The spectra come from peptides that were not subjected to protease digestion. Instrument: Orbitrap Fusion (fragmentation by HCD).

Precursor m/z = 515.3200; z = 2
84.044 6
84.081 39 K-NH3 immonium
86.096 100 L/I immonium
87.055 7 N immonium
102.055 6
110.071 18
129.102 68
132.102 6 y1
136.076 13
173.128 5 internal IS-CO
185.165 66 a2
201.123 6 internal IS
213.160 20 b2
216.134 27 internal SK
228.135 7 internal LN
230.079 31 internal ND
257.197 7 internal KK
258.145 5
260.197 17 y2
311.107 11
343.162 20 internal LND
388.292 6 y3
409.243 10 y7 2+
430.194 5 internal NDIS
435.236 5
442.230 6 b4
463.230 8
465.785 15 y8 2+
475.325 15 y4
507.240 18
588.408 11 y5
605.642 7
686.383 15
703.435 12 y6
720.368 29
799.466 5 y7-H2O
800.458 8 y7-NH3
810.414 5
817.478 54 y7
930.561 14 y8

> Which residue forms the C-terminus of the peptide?
L/I = leucine or isoleucine.

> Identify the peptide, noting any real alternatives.
1. VLNDISKKL	firm

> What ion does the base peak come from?
Peak at m/z 86.096, assigned L/I immonium: the immonium ion of leucine or isoleucine.